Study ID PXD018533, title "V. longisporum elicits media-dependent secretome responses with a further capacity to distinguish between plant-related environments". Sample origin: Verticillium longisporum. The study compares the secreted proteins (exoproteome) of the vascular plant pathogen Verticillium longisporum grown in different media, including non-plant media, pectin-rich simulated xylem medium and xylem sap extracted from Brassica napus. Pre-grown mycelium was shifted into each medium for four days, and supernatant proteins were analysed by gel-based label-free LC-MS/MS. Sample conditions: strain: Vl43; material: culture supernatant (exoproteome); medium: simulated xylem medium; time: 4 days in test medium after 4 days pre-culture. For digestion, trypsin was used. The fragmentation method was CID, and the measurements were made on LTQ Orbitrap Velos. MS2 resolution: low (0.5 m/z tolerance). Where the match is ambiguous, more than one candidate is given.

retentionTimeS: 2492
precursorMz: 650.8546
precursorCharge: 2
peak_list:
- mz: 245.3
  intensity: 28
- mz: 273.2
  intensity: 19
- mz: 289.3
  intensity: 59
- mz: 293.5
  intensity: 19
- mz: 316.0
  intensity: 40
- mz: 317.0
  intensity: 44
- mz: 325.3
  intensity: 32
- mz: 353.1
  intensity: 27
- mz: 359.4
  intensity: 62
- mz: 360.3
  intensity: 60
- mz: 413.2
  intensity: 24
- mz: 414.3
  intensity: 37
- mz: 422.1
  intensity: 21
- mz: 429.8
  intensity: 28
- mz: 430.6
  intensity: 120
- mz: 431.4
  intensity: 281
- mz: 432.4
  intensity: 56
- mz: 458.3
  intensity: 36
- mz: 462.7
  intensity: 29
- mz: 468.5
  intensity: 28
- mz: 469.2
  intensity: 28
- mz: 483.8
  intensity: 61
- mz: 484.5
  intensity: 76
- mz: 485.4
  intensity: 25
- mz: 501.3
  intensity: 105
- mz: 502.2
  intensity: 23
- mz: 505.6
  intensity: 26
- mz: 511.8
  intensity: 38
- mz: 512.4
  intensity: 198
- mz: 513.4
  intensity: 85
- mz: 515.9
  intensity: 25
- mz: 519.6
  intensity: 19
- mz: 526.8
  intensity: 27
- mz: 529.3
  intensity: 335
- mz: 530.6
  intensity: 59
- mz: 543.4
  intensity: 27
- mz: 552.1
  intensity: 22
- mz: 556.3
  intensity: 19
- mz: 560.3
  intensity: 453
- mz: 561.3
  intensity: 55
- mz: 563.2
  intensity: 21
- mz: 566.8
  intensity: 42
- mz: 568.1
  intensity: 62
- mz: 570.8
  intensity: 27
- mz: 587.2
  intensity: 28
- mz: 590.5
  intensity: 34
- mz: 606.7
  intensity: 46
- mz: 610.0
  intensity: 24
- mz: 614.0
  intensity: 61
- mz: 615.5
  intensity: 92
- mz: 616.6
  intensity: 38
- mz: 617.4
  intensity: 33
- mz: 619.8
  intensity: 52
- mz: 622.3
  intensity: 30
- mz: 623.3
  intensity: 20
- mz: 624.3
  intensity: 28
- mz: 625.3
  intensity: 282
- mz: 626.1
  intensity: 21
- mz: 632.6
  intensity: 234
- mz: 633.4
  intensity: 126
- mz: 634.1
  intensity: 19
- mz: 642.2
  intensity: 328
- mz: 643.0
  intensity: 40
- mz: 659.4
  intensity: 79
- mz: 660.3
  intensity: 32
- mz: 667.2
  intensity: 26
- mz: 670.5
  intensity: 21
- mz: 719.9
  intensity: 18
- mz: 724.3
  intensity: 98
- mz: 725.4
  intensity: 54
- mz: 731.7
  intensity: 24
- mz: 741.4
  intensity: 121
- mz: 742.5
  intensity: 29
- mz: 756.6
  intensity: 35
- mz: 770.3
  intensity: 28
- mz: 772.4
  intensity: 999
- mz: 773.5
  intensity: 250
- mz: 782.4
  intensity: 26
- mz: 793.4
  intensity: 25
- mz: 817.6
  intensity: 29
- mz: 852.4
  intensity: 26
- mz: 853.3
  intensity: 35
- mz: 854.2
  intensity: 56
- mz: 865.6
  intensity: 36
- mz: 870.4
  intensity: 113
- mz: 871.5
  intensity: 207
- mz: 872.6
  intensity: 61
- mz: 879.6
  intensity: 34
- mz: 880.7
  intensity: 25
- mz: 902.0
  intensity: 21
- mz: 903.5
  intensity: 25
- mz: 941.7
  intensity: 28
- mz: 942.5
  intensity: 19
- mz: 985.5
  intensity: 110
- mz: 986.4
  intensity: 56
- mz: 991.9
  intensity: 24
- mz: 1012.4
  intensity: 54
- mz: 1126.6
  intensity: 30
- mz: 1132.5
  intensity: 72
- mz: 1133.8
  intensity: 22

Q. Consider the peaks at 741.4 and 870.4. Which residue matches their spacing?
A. The gap comes to 129.0. The residue that fits is glutamate (E), residue mass 129.0.

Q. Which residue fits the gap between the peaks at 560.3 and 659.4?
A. The match is valine (V): gap 99.1, residue mass 99.1.

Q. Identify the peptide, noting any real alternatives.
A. APFNVIVEAANR (0.99)

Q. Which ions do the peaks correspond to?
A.
431.4  y4
560.3  y5
659.4  y6
772.4  y7
871.5  y8
985.5  y9
1132.5  y10
615.5  y11^2
529.3  b5
741.4  b7
870.4  b8
1126.6  b11
512.4  b5-NH3
624.3  b6-H2O
625.3  b6-NH3
724.3  b7-NH3
852.4  b8-H2O
501.3  a5
432.4  y4 M+1
513.4  b5-NH3 M+1
561.3  y5 M+1
660.3  y6 M+1
725.4  b7-NH3 M+1
742.5  b7 M+1
773.5  y7 M+1
872.6  y8 M+1
986.4  y9 M+1

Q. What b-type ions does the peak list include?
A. b5, b7, b8 and b11.

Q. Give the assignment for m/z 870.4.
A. Peak at m/z 870.4, assigned b8: the first 8 residues (APFNVIVE), charge 1+.